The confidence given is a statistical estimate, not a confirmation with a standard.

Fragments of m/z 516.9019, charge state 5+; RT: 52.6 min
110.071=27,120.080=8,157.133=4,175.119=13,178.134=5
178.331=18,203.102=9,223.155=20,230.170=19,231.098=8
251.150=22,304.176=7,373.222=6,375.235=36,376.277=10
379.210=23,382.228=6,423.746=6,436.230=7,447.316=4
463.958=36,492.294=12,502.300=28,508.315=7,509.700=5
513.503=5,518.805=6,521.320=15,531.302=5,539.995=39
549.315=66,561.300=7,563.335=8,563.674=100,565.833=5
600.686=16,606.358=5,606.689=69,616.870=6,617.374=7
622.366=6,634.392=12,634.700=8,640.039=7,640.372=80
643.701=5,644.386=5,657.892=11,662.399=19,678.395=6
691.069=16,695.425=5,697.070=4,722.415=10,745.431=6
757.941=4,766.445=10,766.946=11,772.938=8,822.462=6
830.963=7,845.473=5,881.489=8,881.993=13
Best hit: HLAGLGLTEAIDK(tmt)NK(tmt)ADLSR, high
PTMs: a TMT 6/10/11-plex tag on K13 and a TMT 6/10/11-plex tag on K15; Formula: C107[13C]8H196N30[15N]2O34; Theoretical neutral mass: 2579.4801 Da; Precursor mass error: -2.7 ppm; Matched intensity: 73%; Cleavages seen: 13 of 19; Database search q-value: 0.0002; Source protein: Serpin H1 (SERPINH1, P50454); Taxon: Homo sapiens; Neutral mass: 2579.473 Da
Assignments:
H immonium 110.07
y1 175.12
internal TE-CO 203.10
a2 223.16
whole tag 230.17
internal TE 231.10
b2 251.15
b3-H2O 304.18
b8-H2O++ 373.22
y3 375.24
b4 379.21
b8++ 382.23
y8+++ 463.96
b5 492.29
y9+++ 502.30
precursor-NH3^5 513.50
a6 521.32
b6-H2O 531.30
y10+++ 540.00
b6 549.32
y5 561.30
y11+++ 563.67
y12+++ 606.69
y13+++ 640.37
b7-H2O 644.39
b7 662.40
y15+++ 697.07
b8-H2O 745.43
b13-NH3++ 766.45
b13-NH3++ isotope 766.95

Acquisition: The sample originates from Homo sapiens. Sample conditions: material: cultured cells. Digestion protease: trypsin. The spectra come from Orbitrap Fusion Lumos, and fragmentation was by HCD.